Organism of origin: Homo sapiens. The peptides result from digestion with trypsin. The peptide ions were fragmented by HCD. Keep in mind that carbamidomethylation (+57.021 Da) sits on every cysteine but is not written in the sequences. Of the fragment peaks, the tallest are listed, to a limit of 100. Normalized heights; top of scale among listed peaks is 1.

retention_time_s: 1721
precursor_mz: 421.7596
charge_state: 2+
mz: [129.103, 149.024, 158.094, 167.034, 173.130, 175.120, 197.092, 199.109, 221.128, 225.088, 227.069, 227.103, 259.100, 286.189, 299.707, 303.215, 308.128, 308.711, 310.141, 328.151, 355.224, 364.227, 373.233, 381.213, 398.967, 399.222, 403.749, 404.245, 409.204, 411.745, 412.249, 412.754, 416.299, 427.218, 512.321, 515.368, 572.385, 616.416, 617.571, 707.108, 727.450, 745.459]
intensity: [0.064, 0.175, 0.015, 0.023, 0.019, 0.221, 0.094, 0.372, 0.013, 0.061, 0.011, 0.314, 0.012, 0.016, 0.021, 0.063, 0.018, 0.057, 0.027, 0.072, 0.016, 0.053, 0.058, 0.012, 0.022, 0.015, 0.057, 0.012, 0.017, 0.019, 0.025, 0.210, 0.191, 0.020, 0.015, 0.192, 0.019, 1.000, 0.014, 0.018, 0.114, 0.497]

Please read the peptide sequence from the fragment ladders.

A precursor at m/z 421.7596 with charge 2+ means a neutral mass of 841.505 Da.

With water plus a proton (19.018) as the starting point, the y ladder from the C-terminus reads:
y1 175.120: +156.102 = R
y2 303.215: +128.095 = K
y3 416.299: +113.084 = L/I
y4 515.368: +99.069 = V
y5 616.416: +101.048 = T
y6 745.459: +129.043 = E
From the last y ion to the whole peptide (MH+): 97.05 = P

Reading the b ions from the N-terminus, with a proton (1.007) as the start:
b2 227.103: +226.096 = a gap that may be E + P (this step gives no order)
b3 328.151: +101.048 = T
b4 427.218: +99.067 = V
From the last b ion up to MH+ less water: 397.28 = unidentified residues

Matched to PETVIKR, 841.502 Da calc. The mass differences alone cannot distinguish L from I.

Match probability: 99%
Ion assignments: 175.12: y1 | 303.22: y2 | 416.30: y3 | 515.37: y4 | 616.42: y5 | 308.71: y5^2+ | 745.46: y6 | 373.23: y6^2+ | 227.10: b2 | 328.15: b3 | 427.22: b4 | 158.09: y1-NH3 | 286.19: y2-NH3 | 299.71: y5-H2O^2+ | 727.45: y6-H2O | 364.23: y6-H2O^2+ | 310.14: b3-H2O | 199.11: a2 | 399.22: a4 | 412.75: precursor-H2O^2+